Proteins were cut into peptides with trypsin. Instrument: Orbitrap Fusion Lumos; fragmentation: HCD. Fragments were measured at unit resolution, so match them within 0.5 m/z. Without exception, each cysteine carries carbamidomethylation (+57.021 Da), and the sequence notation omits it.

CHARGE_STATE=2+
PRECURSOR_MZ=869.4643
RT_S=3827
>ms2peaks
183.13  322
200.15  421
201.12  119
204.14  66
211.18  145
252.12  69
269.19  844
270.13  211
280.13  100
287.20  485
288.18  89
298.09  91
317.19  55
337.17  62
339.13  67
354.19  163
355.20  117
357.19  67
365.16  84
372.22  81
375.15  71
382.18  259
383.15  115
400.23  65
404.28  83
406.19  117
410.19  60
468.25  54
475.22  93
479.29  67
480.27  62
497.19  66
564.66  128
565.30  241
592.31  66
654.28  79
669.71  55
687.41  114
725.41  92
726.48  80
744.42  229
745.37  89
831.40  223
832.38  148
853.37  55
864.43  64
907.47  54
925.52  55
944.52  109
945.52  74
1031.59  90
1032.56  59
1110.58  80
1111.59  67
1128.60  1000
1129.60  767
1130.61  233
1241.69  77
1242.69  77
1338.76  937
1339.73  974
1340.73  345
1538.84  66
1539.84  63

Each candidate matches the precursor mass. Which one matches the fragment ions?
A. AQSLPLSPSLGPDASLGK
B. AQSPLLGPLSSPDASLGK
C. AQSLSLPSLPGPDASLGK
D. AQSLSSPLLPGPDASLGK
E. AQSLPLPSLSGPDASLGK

Best fit: E
b and y ions matched: 18 for A, 13 for B, 13 for C, 13 for D and 21 for E.

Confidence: 90%
Fragment ions: y2 +GK = 204.14 | y3 +L = 317.19 | y4 +S = 404.28 | y5 +A = 475.22 | y7 +PD = 687.41 | y8 +G = 744.42 | y9 +S = 831.40 | y10 +L = 944.52 | y11 +S = 1031.59 | y12 +P = 1128.60 | y13 +L = 1241.69 | y14 +P = 1338.76 | y16 +SL = 1538.84 | b2 +AQ = 200.15 | b3 +S = 287.20 | b4 +L = 400.23 | b5 +P = 497.19 | b9 = 907.47 | y12-H2O = 1110.58 | b2-NH3 = 183.13 | b3-H2O = 269.19 | b4-H2O = 382.18 | b5-H2O = 479.29 | b6-H2O = 592.31 | a4 = 372.22 | y8 iso1 = 745.37 | y9 iso1 = 832.38 | y10 iso1 = 945.52 | y11 iso1 = 1032.56 | y12 iso1 = 1129.60 | y14 iso1 = 1339.73 | y16 iso1 = 1539.84